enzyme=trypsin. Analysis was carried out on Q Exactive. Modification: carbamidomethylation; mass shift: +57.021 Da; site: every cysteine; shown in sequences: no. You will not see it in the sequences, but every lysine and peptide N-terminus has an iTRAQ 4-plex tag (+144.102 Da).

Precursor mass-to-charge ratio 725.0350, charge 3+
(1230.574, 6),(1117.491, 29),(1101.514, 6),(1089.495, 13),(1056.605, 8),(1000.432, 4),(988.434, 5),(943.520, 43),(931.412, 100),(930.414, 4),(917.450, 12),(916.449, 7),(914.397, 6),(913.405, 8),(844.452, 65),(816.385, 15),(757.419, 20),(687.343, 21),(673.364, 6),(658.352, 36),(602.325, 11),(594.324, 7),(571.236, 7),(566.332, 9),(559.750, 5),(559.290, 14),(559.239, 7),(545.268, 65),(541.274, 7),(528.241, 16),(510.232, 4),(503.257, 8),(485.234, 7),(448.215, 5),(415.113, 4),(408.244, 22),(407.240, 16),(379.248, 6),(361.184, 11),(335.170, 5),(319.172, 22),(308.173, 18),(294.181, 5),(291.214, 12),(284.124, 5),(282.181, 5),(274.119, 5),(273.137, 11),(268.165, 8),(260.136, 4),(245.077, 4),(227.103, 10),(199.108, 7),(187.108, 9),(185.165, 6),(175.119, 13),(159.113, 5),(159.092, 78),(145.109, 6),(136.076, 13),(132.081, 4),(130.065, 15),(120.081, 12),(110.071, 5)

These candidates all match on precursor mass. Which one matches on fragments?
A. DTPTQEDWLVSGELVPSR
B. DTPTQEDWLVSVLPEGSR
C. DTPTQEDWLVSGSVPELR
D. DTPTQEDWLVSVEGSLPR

DTPTQEDWLVSVLPEGSR, candidate B. Series b and y, matched ions: 13 for A, 18 for B, 13 for C and 14 for D.

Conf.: confident
Fragment ions: 145.109 intact tag, 159.092 immonium W, 159.113 internal VS-CO, 175.119 y1, 187.108 internal VS, 199.108 internal TP, 227.103 internal PE, 245.077 internal ED, 260.136 b1, 273.137 y5++, 284.124 internal PEG, 319.172 y3, 361.184 b2, 448.215 y4, 528.241 y5-NH3, 541.274 b4-H2O, 545.268 y5, 559.290 b4, 571.236 internal PTQED, 658.352 y6, 687.343 b5, 757.419 y7, 816.385 b6, 844.452 y8, 913.405 b7-H2O, 931.412 b7, 943.520 y9, 1056.605 y10, 1089.495 a8, 1117.491 b8, 1230.574 b9